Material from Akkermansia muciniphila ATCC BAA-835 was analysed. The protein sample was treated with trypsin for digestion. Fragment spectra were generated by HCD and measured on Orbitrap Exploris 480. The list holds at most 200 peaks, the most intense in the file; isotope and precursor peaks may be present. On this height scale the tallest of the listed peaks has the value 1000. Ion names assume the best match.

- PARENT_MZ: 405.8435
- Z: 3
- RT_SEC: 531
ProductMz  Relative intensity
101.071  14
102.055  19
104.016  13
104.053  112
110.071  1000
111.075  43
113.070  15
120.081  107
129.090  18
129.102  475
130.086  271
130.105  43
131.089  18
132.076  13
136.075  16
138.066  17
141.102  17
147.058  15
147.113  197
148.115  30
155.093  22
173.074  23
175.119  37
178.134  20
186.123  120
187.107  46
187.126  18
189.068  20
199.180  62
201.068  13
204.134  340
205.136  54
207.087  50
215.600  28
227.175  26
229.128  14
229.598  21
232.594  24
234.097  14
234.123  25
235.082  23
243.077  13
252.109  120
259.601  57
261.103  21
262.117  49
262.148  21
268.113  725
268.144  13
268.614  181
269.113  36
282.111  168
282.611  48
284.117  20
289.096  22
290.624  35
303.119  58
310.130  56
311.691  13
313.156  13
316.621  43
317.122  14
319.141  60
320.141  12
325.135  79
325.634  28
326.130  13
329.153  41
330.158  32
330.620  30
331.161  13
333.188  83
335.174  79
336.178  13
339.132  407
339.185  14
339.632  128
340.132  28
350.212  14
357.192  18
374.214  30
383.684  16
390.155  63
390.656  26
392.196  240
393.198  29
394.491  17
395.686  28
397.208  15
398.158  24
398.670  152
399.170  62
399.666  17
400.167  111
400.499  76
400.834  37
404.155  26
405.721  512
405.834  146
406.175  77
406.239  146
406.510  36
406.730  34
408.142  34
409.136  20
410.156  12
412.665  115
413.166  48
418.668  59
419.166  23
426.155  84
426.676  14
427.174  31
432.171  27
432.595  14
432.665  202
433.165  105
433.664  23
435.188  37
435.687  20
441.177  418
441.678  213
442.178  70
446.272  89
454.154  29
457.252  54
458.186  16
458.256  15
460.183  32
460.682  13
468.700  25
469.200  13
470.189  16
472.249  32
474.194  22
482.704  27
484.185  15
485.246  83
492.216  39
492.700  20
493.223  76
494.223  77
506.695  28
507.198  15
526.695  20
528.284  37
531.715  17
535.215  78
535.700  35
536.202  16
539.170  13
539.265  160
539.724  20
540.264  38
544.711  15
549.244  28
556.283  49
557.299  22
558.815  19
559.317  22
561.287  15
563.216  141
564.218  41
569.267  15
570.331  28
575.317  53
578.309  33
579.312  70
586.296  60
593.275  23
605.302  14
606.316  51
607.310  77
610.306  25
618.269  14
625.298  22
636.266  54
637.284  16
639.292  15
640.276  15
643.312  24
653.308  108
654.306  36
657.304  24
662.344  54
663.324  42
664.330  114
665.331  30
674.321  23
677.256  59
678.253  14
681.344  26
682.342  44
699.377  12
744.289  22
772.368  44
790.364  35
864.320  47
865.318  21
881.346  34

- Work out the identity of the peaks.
  110.071 Imm-H | 129.102 y1-H2O | 441.177 b7^2 | 339.132 b5^2 | 204.134 y2 | 130.086 y1-NH3 | 392.196 y4 | 441.678 b7^2+i | 432.665 b7-NH3^2 | 147.113 y1 | 282.111 b4^2 | 539.265 y5 | 563.216 b4 | 339.632 b5^2+i | 252.109 b2 | 186.123 y2-H2O | 412.665 b6^2 | 104.053 Imm-M | 400.167 prec-NH3^3 | 653.308 y6 | 120.081 Imm-F | 433.165 b7-NH3^2+i | 426.155 b3 | 335.174 y3 | 535.215 a4 | 400.499 prec-NH3^3+i | 442.178 b7^2+2i | 319.141 int(NFG) | 677.256 b5 | 205.136 y2+i | 262.117 int(NF) | 282.611 b4^2+i | 413.166 b6^2+i | 864.320 b7-NH3 | 187.107 y2-NH3 | 111.075 Imm-H+i | 130.105 y1-H2O+i | 564.218 b4+i | 540.264 y5+i | 400.834 prec-NH3^3+2i | 654.306 y6+i | 790.364 y7 | 881.346 b7 | 408.142 b3-H2O | 330.620 b5-NH3^2 | 148.115 y1+i | 393.198 y4+i | 506.695 b8^2 | 340.132 b5^2+2i | 395.686 y7^2 | 432.171 b7-H2O^2 | 404.155 b6-NH3^2 | 234.123 int(NF-CO) | 398.158 a3 | 235.082 b2-NH3 | 433.664 b7-NH3^2+2i | 289.096 int(NC[Propionamide]) | 474.194 y8-NH3^2 | 261.103 int(NC[Propionamide]-CO) | 865.318 b7-NH3+i | 189.068 int(GM) | 526.695 b9-NH3^2 | 131.089 y1-NH3+i | 187.126 y2-H2O+i | 507.198 b8^2+i | 234.097 b2-H2O | 678.253 b5+i | 336.178 y3+i | 320.141 int(NFG)+i

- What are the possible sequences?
  HNC[Propionamide]HNFGMGK
Reliability: 90%